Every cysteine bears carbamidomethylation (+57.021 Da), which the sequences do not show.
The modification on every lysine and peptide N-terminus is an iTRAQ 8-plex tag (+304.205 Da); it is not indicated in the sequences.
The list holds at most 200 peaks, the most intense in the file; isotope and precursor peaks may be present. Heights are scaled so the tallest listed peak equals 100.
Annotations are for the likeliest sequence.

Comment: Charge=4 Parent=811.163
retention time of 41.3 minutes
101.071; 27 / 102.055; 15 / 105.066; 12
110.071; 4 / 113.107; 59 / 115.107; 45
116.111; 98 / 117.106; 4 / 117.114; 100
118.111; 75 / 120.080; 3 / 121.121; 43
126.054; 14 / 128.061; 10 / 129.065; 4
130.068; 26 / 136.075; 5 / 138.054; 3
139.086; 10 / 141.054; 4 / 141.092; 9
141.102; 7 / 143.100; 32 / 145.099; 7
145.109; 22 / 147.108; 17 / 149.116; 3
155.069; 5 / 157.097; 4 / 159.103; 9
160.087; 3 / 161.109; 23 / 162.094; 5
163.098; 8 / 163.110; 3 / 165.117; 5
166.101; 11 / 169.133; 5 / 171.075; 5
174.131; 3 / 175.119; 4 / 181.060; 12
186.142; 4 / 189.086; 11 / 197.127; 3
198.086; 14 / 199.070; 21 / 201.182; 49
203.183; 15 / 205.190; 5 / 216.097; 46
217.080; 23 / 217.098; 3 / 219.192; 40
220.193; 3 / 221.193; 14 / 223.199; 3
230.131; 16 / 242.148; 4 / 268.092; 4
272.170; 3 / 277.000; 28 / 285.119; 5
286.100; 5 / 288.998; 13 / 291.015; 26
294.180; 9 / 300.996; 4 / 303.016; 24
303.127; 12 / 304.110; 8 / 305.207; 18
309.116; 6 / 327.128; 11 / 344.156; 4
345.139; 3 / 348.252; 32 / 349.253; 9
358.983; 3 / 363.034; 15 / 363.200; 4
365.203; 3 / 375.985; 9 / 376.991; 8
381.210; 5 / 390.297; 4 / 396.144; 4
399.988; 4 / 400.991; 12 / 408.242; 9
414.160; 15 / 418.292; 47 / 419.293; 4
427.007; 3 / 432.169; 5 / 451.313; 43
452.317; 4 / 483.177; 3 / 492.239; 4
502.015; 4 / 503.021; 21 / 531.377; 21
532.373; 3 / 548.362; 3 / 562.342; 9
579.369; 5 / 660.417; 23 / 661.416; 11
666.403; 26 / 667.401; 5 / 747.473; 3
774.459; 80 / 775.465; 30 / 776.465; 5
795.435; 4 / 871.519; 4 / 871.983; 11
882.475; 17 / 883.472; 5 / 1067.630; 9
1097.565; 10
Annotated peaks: 451.31 y1 +K, 579.37 y2 +Q, 666.40 y3 +S, 882.48 y5 +SE, 1097.57 y7 +SQ, 418.29 b1 +L, 531.38 b2 +L, 660.42 b3 +E, 774.46 b4 +N, 871.52 b5 +P, 1067.63 b7 +PV, 562.34 y2-NH3, 390.30 a1, 285.12 int(SQS-H2O), 286.10 int(SES-H2O), 294.18 int(PPV), 303.13 int(SQS), 304.11 int(SES), 327.13 int(ESQ-H2O), 344.16 int(QSQ), 345.14 int(ESQ), 381.21 int(PPVS), 432.17 int(SESQ), 101.07 immonium Q, 102.06 immonium E, 305.21 tag ion, 113.11 reporter, 115.11 reporter, 116.11 reporter, 117.11 reporter, 117.11 reporter, 118.11 reporter, 121.12 reporter, 419.29 b1 iso1, 452.32 y1 iso1, 661.42 b3 iso1, 667.40 y3 iso1, 775.47 b4 iso1, 776.47 b4 iso2, 883.47 y5 iso1
Top candidate: LLENPPVSESQSQSESQSQSESQK
Posterior probability: 0.90
Other candidates: none
Calculated mass: 3240.6207 Da; Cleavages seen: 11 of 23; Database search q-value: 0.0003; Protein match: Accessory gland protein Acp36DE (Acp36DE, Q9V3R1); Protein positions: 223-246; Order taken from the database: P6-V7, S8-Q17, S18-Q19, S20-E21

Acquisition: organism=Drosophila melanogaster. The sample: material: male reproductive system (testis, accessory gland, ejaculatory duct, ejaculatory bulb); extract: TiO2 phosphopeptide enrichment; mixed conditions: Wolbachia wMel-infected and uninfected males, 3 replicates each. Protein cleavage by trypsin. Instrument used: Q Exactive HF. Fragmentation used: HCD.